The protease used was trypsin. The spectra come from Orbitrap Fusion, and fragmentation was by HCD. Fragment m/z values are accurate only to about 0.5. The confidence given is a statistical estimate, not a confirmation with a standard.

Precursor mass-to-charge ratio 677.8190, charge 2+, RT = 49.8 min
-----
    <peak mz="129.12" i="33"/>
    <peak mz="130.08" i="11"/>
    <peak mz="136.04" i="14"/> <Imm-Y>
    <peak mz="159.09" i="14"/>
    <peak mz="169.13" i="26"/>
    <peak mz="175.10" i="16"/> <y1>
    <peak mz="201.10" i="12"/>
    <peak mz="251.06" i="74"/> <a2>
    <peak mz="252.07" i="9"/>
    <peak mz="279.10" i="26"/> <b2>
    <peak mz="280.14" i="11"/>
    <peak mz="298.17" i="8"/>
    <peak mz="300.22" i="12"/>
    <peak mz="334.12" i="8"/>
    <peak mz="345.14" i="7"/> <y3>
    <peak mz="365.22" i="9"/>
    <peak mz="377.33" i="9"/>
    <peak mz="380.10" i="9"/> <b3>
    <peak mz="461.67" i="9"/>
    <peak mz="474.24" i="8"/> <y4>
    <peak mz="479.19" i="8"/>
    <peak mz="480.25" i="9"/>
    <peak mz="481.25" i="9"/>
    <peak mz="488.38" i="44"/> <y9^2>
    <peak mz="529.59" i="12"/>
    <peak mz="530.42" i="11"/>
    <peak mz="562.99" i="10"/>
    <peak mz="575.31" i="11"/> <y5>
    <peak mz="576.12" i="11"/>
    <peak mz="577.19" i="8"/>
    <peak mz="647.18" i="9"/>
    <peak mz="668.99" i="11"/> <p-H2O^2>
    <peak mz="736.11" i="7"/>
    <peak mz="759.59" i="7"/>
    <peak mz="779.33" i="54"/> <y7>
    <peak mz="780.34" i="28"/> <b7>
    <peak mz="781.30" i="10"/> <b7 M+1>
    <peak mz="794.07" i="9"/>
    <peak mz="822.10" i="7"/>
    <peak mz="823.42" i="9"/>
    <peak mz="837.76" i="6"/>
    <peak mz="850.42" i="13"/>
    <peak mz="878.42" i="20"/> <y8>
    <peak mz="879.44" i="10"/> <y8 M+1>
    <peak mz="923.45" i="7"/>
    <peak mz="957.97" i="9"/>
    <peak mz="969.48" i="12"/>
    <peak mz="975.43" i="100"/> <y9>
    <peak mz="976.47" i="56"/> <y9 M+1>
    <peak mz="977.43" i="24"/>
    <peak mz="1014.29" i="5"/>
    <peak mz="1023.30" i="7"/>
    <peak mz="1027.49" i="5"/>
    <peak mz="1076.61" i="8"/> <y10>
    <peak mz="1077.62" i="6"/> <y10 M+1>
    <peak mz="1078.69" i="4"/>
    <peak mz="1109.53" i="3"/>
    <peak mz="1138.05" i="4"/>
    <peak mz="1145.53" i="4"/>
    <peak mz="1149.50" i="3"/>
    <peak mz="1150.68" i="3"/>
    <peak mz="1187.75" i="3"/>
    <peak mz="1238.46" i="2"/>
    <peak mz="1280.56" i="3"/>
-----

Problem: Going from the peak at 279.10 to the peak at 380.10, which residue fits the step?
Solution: gap=101.00; residue=threonine (T); residue mass=101.05

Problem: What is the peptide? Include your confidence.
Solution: DYTPVCTTELGR, 99%

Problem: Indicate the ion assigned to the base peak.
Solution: m/z 975.43 is y9: the last 9 residues (PVCTTELGR), charge 1+.